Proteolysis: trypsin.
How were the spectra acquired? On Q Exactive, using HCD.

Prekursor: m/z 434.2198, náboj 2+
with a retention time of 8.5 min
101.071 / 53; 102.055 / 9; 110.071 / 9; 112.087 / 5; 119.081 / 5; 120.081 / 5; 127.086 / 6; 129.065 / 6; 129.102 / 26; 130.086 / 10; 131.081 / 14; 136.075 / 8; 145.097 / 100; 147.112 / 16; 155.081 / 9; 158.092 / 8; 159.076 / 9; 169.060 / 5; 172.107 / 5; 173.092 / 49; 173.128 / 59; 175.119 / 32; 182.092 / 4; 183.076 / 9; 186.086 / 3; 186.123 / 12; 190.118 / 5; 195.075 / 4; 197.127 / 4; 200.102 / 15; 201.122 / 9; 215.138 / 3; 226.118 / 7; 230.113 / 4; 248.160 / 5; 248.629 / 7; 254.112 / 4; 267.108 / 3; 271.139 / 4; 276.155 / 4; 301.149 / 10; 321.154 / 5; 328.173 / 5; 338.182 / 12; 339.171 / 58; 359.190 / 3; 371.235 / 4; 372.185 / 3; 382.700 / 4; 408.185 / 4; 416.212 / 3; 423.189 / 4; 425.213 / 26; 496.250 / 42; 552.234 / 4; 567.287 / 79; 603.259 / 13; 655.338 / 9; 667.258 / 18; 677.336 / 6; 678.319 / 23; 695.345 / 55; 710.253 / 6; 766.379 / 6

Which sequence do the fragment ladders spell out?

At charge 2+, a precursor m/z of 434.2198 gives a neutral mass of 866.425 Da.

The y-ion series, read from the C-terminus, with a start of 19.018 (water plus a proton):
y1 175.119: +156.101 = R
y2 338.182: +163.063 = Y
y3 425.213: +87.031 = S
y4 496.250: +71.037 = A
y5 567.287: +71.037 = A
y6 695.345: +128.058 = Q
y7 766.379: +71.034 = A
Last y ion to MH+: 101.05 = T

From the N-terminus, the b series, with one proton (1.007) as its origin:
b2 173.092: +172.085 = a gap that may be A + T (this step gives no order)
b3 301.149: +128.057 = Q
b4 372.185: +71.036 = A

The peptide assignment is TAQAASYR, for which the calculated mass is 866.425 Da.

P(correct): 99%
Peak assignments: 145.097 [a2] | 567.287 [y5] | 339.171 [y6-H2O^2+] | 695.345 [y6] | 101.071 [imm(Q)] | 173.092 [b2] | 496.250 [y4] | 175.119 [y1] | 425.213 [y3] | 678.319 [y6-NH3] | 200.102 [int(AQ)] | 131.081 [int(AS-CO)] | 338.182 [y2] | 301.149 [b3] | 155.081 [b2-H2O] | 159.076 [int(AS)] | 158.092 [y1-NH3] | 136.075 [imm(Y)] | 248.629 [y4^2+] | 677.336 [y6-H2O] | 766.379 [y7] | 172.107 [int(AQ-CO)] | 321.154 [y2-NH3] | 112.087 [imm(R-NH3)] | 230.113 [int(AAS)] | 408.185 [y3-NH3] | 271.139 [int(AQA)] | 372.185 [b4]